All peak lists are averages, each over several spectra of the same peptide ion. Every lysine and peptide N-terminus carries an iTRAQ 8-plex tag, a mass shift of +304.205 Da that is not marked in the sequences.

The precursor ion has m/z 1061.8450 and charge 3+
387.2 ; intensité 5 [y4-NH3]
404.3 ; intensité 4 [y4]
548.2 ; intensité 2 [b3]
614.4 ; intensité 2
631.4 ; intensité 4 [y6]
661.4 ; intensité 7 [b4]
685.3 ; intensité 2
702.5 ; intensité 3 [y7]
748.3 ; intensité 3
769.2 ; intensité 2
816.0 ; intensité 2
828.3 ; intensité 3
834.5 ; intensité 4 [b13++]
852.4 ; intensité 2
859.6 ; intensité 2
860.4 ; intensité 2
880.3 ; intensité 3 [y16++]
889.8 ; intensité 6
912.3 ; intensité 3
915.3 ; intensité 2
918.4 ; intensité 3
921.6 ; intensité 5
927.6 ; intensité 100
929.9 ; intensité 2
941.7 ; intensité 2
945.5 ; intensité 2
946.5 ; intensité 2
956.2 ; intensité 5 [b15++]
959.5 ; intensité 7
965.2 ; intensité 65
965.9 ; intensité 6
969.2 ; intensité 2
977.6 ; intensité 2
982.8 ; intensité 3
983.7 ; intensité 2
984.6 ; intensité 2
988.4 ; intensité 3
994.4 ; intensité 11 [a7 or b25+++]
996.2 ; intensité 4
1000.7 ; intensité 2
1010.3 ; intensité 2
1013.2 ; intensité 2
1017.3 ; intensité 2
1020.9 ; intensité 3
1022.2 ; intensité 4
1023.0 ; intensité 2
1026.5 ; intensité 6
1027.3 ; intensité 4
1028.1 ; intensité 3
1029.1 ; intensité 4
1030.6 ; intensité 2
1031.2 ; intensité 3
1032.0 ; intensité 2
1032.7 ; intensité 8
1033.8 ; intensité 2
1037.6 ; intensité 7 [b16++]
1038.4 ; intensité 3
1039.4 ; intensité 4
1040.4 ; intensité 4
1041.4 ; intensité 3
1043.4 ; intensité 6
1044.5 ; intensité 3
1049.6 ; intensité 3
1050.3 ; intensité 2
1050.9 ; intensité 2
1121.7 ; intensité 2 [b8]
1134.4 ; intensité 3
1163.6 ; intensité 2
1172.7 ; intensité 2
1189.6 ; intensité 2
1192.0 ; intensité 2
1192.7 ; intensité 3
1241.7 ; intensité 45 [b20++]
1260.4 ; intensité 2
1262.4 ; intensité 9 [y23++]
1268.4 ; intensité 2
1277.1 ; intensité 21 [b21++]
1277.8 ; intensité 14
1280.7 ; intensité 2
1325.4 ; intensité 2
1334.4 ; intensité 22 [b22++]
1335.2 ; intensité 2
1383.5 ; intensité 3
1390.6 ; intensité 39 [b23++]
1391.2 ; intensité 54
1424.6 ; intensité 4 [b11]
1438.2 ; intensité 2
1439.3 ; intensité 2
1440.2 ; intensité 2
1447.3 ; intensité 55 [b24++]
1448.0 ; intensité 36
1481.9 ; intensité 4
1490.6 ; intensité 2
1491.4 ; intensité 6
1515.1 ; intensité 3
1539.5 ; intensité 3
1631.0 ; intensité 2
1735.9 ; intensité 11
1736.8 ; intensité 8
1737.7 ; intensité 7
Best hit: GADIPTYVM(ox)GVNEQDYGHDVANIISNA [confident, 99%]
Modified residues: oxidation on M9
Chemical formula: C130[13C]7H211N36[15N]O48S
Calculated monoisotopic mass: 3182.5133 Da
Bonds covered: 12 of 26
Protein match: Glyceraldehyde-3-phosphate dehydrogenase GAPB, chloroplastic (GAPB, P25857)
Residues: 207-233
Protein's organism: Arabidopsis thaliana
Residues whose order the peaks leave open: G1-D3, P5-V8, M9-V11, N12-E13, Q14-D15, G17-V20, S25-A27

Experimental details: The biological source of the sample is Arabidopsis thaliana. Fragmentation was carried out by CID. Low-resolution MS/MS; allow 0.5 m/z on fragment masses.